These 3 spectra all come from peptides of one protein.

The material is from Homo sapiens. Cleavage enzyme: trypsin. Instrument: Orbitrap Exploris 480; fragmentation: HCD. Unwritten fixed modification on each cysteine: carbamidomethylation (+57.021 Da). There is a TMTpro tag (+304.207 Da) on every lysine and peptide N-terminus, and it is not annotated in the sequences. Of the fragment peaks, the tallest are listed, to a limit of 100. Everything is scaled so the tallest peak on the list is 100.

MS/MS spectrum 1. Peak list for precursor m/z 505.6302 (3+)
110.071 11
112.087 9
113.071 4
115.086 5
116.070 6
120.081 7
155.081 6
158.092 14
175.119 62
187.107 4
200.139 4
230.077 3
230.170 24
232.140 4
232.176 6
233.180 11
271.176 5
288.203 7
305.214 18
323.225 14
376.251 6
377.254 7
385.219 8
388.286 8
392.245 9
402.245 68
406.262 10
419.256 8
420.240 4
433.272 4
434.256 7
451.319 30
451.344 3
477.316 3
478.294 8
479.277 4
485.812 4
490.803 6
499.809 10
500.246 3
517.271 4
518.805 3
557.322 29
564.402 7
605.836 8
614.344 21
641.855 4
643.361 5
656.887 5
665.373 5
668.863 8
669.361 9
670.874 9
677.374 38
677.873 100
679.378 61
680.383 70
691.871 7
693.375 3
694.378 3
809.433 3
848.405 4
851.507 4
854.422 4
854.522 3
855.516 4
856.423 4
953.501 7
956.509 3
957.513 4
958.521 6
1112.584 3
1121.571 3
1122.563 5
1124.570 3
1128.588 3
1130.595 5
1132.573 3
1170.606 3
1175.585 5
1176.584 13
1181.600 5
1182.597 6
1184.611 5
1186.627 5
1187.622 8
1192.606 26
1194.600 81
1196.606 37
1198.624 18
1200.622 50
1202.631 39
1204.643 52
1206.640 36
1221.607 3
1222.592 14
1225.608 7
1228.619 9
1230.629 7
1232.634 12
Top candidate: SSSKDNIR - 99%
Ion assignments: 175.119 (y1) | 288.203 (y2) | 402.245 (y3) | 517.271 (y4) | 518.805 (y6^2+) | 392.245 (b1) | 479.277 (b2) | 499.809 (b4^2+) | 557.322 (b5^2+) | 614.344 (b6^2+) | 158.092 (y1-NH3) | 271.176 (y2-NH3) | 385.219 (y3-NH3) | 500.246 (y4-NH3) | 490.803 (b4-H2O^2+) | 605.836 (b6-NH3^2+) | 112.087 (imm. R-NH3) | 305.214 (intact tag)

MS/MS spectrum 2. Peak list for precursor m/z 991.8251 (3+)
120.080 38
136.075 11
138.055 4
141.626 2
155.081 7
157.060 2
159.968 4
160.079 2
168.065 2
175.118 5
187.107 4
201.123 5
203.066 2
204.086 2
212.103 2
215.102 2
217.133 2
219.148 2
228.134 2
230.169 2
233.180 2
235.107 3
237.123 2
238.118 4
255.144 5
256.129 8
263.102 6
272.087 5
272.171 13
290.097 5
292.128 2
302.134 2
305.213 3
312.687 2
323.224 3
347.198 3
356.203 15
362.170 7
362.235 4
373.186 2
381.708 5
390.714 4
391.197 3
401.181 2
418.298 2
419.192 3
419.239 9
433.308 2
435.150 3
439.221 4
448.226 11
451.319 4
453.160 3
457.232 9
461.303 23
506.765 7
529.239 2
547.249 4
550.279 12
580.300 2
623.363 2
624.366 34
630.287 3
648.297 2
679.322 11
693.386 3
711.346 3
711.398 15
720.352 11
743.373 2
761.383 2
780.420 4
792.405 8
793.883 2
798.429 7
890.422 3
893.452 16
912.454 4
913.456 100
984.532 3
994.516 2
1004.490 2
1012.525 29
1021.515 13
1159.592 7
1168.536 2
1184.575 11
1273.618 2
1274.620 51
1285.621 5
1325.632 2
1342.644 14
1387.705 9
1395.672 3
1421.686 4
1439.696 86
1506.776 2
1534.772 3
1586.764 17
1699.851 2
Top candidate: GVYSSDVFDIFPGTYQTLEMFPR - 99%
Ion assignments: 175.118 (y1) | 272.171 (y2) | 419.239 (y3) | 550.279 (y4) | 679.322 (y5) | 792.405 (y6) | 893.452 (y7) | 1021.515 (y8) | 1184.575 (y9) | 1285.621 (y10) | 1342.644 (y11) | 1439.696 (y12) | 720.352 (y12^2+) | 1586.764 (y13) | 793.883 (y13^2+) | 1699.851 (y14) | 362.235 (b1) | 461.303 (b2) | 624.366 (b3) | 711.398 (b4) | 798.429 (b5) | 913.456 (b6) | 1012.525 (b7) | 1159.592 (b8) | 1274.620 (b9) | 1387.705 (b10) | 1534.772 (b11) | 255.144 (y2-NH3) | 1004.490 (y8-NH3) | 1421.686 (y12-H2O) | 711.346 (y12-H2O^2+) | 693.386 (b4-H2O) | 780.420 (b5-H2O) | 994.516 (b7-H2O) | 433.308 (a2) | 984.532 (a7) | 1506.776 (a11) | 155.081 (PG internal) | 187.107 (DV-CO internal) | 203.066 (SD internal) | 215.102 (DV internal) | 235.107 (FD-CO internal) | 238.118 (PGT-H2O internal) | 256.129 (PGT internal) | 263.102 (FD internal) | 272.087 (SSD-H2O internal) | 290.097 (SSD internal) | 292.128 (YQ internal) | 302.134 (SDV internal) | 362.170 (DVF internal) | 419.192 (PGTY internal) | 453.160 (YSSD internal) | 547.249 (PGTYQ internal) | 648.297 (PGTYQT internal) | 120.080 (imm. F) | 136.075 (imm. Y) | 305.213 (intact tag)

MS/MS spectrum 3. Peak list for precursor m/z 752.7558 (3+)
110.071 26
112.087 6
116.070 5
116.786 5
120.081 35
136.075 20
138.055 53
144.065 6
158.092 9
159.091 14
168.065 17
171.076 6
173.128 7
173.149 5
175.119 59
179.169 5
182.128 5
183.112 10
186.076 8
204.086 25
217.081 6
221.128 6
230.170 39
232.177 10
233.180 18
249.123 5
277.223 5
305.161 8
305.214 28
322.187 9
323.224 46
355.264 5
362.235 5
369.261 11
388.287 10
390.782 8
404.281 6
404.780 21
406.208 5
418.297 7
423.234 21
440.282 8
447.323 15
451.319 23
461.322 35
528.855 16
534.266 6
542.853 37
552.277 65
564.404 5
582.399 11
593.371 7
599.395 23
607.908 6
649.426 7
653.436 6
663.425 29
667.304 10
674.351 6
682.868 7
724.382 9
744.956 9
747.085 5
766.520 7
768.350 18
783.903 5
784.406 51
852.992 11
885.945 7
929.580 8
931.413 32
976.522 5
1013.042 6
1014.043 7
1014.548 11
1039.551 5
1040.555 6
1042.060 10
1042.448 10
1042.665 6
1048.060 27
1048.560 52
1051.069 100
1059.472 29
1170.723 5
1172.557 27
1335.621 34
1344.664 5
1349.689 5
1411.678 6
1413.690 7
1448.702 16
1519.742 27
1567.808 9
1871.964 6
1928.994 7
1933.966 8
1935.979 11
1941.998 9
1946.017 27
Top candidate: KALYLQYTDETFR - 99%
Ion assignments: 175.119 (y1) | 322.187 (y2) | 423.234 (y3) | 552.277 (y4) | 667.304 (y5) | 768.350 (y6) | 931.413 (y7) | 1059.472 (y8) | 1172.557 (y9) | 1335.621 (y10) | 1448.702 (y11) | 1519.742 (y12) | 369.261 (b1^2+) | 404.780 (b2^2+) | 461.322 (b3^2+) | 542.853 (b4^2+) | 599.395 (b5^2+) | 663.425 (b6^2+) | 744.956 (b7^2+) | 852.992 (b9^2+) | 158.092 (y1-NH3) | 305.161 (y2-NH3) | 406.208 (y3-NH3) | 534.266 (y4-H2O) | 1042.448 (y8-NH3) | 747.085 (prec-NH3^3+) | 112.087 (imm. R-NH3) | 120.081 (imm. F) | 136.075 (imm. Y) | 305.214 (intact tag)

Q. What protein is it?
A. Ceruloplasmin (CP, P00450).

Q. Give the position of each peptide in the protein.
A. KALYLQYTDETFR (69-81), SSSKDNIR (360-367), GVYSSDVFDIFPGTYQTLEMFPR (1009-1031).

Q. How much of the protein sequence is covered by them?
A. Coverage 4% (44/1065 residues).